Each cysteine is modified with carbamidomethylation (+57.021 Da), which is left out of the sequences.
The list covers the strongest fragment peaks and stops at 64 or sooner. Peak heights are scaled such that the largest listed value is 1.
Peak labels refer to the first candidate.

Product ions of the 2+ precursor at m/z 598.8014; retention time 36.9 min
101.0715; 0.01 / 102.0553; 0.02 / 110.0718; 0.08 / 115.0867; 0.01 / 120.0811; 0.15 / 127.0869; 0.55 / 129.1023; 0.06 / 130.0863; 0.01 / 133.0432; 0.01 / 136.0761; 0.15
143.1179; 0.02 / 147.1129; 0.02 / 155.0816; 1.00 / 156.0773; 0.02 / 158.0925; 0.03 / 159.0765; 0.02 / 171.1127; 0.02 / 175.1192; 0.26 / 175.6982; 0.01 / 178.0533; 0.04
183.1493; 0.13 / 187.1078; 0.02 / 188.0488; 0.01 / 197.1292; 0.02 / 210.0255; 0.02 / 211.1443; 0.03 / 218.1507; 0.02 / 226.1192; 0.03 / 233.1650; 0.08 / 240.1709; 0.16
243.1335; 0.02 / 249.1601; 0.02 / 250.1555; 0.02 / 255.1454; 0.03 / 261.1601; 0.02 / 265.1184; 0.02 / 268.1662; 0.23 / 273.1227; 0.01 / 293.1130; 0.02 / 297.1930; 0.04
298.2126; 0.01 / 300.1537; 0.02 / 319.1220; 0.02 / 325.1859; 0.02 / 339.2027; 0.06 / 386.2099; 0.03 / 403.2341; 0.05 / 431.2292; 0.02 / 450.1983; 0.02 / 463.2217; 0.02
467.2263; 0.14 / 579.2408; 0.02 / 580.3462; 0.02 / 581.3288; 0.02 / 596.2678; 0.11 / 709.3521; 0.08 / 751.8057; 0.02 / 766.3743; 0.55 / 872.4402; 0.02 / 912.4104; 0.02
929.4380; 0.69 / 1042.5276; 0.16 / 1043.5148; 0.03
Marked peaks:
y1 +R	175.1192
y3 +YE	467.2263
y4 +E	596.2678
y5 +I	709.3521
y6 +G	766.3743
y7 +Y	929.4380
y8 +I	1042.5276
b2 +GP	155.0816
b3 +I	268.1662
b4 +Y	431.2292
y1-NH3	158.0925
y3-NH3	450.1983
y4-NH3	579.2408
y7-NH3	912.4104
b3-H2O	250.1555
a2	127.0869
a3	240.1709
a4	403.2341
internal-GI-CO	143.1179
internal-GI	171.1127
internal-PI-CO	183.1493
internal-PI	211.1443
internal-IE	243.1335
internal-EY-CO	265.1184
internal-EY	293.1130
internal-GIE	300.1537
internal-YGIE	463.2217
E immonium	102.0553
Y immonium	136.0761
Sequence: GPIYGIEYER (confidence 0.99)
Modifications: none
Calculated mass: 1195.5873 Da
Precursor error: +0.8 ppm
Bonds covered: 7 of 9
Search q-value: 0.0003
Measured neutral mass: 1195.588 Da
Residues whose order the peaks leave open: G1-P2, Y8-E9

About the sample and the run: Source organism: Macrostomum lignano. Recorded for this sample: strain: DV1; material: tail tissue; extract: deglycosylated. Enzymatic digestion was performed using trypsin. Instrument: Q Exactive; fragmentation: HCD.